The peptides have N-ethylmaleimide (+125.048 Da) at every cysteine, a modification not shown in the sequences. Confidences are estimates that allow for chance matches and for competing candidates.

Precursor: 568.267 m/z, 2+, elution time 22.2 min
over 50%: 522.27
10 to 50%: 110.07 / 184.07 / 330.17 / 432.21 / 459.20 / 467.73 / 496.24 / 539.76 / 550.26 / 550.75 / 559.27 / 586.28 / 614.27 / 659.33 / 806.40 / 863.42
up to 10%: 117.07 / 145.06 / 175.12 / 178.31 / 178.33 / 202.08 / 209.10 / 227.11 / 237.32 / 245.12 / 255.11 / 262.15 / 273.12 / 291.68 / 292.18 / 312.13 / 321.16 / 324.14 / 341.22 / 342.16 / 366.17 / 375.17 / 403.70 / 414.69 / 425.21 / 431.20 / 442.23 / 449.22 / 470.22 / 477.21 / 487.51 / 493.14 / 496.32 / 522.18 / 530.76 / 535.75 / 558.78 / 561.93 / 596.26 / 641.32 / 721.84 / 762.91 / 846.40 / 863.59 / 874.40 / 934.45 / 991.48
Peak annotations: imm(H) at 110.07 | a2 at 117.07 | b2 at 145.06 | y1 at 175.12 | b3-H2O at 184.07 | b3 at 202.08 | y2-NH3 at 245.12 | b4-H2O at 255.11 | y2 at 262.15 | b4 at 273.12 | b5-H2O at 312.13 | y5-H2O 2+ at 321.16 | y5 2+ at 330.17 | int(GFH) at 342.16 | y3 at 425.21 | y7 2+ at 432.21 | a6 at 449.22 | b6-H2O at 459.20 | y8 2+ at 467.73 | b6 at 477.21 | y9 2+ at 496.24 | y4 at 522.27 | y10-H2O 2+ at 530.76 | y10 2+ at 539.76 | prec-H2O 2+ at 559.27 | a7 at 586.28 | b7-H2O at 596.26 | b7 at 614.27 | y5-H2O at 641.32 | y5 at 659.33 | y6 at 806.40 | y7-NH3 at 846.40 | y7 at 863.42 | b9 at 874.40 | y8 at 934.45 | y9 at 991.48
Proposed peptide: GSGAGFHPYSR [confident, 99%]
Precursor neutral mass: 1134.519 Da

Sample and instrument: The study covers Yarrowia lipolytica and Rhodotorula toruloides. Conditions of this sample: strain: IFO0880; material: cells; method: label-free data-dependent acquisition, Orbitrap Fusion Lumos. The digest was prepared with trypsin. The fragments were produced by HCD.